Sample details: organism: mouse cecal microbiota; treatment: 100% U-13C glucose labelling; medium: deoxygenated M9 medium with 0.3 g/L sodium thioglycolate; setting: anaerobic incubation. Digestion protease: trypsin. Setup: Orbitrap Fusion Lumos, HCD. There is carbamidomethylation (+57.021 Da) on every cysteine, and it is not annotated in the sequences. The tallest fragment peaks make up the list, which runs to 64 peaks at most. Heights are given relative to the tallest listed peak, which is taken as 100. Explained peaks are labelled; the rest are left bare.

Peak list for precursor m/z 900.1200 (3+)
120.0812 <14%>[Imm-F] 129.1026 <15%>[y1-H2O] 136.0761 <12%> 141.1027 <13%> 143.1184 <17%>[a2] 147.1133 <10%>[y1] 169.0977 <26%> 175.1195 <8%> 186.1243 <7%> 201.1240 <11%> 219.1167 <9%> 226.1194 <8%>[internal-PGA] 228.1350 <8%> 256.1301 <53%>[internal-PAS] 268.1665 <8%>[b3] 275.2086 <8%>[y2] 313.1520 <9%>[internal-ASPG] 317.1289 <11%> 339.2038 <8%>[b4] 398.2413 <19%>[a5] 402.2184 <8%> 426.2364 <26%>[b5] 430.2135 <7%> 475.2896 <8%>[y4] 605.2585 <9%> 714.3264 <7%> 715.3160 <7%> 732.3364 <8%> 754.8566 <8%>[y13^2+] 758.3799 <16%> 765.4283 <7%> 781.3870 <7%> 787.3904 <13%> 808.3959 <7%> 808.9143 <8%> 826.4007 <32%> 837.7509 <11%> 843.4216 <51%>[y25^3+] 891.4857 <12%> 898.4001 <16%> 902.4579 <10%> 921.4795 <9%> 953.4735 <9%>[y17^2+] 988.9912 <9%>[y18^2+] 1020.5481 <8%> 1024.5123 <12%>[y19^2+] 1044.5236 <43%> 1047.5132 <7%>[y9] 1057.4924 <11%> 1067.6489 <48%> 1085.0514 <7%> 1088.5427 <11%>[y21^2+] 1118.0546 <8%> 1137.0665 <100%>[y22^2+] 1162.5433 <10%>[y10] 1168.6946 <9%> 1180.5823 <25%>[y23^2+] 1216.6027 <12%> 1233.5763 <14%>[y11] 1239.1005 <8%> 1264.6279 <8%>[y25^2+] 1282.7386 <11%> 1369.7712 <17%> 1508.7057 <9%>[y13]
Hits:
#1 GLPASPGAAAGQIVFQADDAEAWAEKK (prob. 0.99)
Modified residues: none
Molecular formula: C120H184N32O39
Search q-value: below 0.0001
Order not shown by the fragments: G1-L2, G7-A8, G11-V14, F15-Q16, D19-W23, A24-E25
Probably co-isolated: MGGALSNTPAADLGAIVIK, charge 2, m/z 899.99; its peaks: 317.1289 (b4); 430.2135 (b5); 732.3364 (b8); 1067.6489 (y11); 1168.6946 (y12); 1282.7386 (y13); 1369.7712 (y14)